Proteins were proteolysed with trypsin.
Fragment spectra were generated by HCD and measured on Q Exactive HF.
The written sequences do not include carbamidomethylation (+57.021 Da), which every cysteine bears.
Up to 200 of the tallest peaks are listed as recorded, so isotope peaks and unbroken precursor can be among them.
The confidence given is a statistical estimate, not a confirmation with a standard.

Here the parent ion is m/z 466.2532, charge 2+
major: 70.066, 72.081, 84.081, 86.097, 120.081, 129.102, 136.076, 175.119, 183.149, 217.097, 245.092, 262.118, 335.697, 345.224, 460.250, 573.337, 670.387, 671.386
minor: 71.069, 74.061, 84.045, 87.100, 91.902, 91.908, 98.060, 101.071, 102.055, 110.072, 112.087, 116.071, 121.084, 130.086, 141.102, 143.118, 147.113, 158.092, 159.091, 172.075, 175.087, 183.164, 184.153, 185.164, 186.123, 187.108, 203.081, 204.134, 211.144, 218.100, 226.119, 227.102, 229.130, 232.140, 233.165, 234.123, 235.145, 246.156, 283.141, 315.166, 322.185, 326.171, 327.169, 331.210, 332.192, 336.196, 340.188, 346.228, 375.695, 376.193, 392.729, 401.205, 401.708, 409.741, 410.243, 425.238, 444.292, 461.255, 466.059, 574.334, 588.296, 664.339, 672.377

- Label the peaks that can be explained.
  120.081: immonium F, 70.066: immonium P, 86.097: immonium L/I, 670.387: y6, 183.149: internal PI-CO, 460.250: y4, 335.697: y6^2+, 72.081: immonium V, 245.092: b2-NH3, 175.119: y1, 345.224: y3, 671.386: y6 iso1, 573.337: y5, 262.118: b2, 121.084: immonium F iso1, 336.196: y6^2+ iso1, 211.144: internal PI, 326.171: internal PID, 461.255: y4 iso1, 234.123: a2, 574.334: y5 iso1, 246.156: y2, 229.130: y2-NH3, 158.092: y1-NH3, 87.100: immonium L/I iso1, 184.153: internal PI-CO iso1, 425.238: internal PIDV, 346.228: y3 iso1, 112.087: immonium R-NH3, 71.069: immonium P iso1

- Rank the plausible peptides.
  FNPIDVAR, probability 0.99

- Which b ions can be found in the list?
  b2.

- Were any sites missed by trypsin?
  No site was missed.

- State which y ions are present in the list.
  y1, y2, y3, y4, y5 and y6.

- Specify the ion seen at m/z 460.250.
  The ion y4 gives the peak at m/z 460.250; it corresponds to the last 4 residues (DVAR), charge 1+.